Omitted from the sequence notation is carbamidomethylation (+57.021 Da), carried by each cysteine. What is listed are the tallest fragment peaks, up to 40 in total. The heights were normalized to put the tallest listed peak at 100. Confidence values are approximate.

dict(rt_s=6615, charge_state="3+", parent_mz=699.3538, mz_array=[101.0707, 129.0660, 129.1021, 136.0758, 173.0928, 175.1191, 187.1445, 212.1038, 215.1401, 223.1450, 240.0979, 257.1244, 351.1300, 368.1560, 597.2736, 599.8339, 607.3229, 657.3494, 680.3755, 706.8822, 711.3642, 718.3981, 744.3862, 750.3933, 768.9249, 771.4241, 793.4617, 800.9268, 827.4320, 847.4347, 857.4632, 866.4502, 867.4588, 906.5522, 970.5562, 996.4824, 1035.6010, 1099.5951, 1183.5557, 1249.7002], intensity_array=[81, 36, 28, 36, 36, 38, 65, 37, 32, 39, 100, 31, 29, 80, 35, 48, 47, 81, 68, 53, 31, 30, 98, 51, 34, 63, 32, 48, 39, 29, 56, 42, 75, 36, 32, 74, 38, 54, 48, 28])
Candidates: {"[-17.0265]-QQQQTSVDVELLHTM[+15.9949]LAR": "almost certain, 99%"}
Modified residues: cyclisation to pyroglutamate on the N-terminus and oxidation on M15; Monoisotopic mass: 2095.0368 Da; Share of listed intensity explained: 57%; From protein: Protein PET122, mitochondrial (PET122, P10355); Residues: 35-52; Species: Saccharomyces cerevisiae
Labelled peaks: imm(Q) at 101.0707 | y1 at 175.1191 | a2 at 212.1038 | b2 at 240.0979 | int QQ at 257.1244 | b3-NH3 at 351.1300 | b3 at 368.1560 | y10++ at 599.8339 | y5 at 607.3229 | y11++ at 657.3494 | y12++ at 706.8822 | y13-CH4SO++ at 718.3981 | y6 at 744.3862 | y13++ at 750.3933 | y14-CH4SO++ at 768.9249 | y14++ at 800.9268 | y7 at 857.4632 | y8-CH4SO at 906.5522 | y8 at 970.5562 | y9-CH4SO at 1035.6010 | y9 at 1099.5951

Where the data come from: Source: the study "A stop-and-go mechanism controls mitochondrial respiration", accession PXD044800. Sample source (organism): Saccharomyces cerevisiae. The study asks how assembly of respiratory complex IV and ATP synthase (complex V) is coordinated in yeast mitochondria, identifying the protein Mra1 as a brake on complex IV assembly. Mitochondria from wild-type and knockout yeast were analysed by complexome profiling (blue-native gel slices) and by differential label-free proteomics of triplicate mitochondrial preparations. The sample: material: mitochondria. Protease used: trypsin. Acquisition instrument: Orbitrap Exploris 480.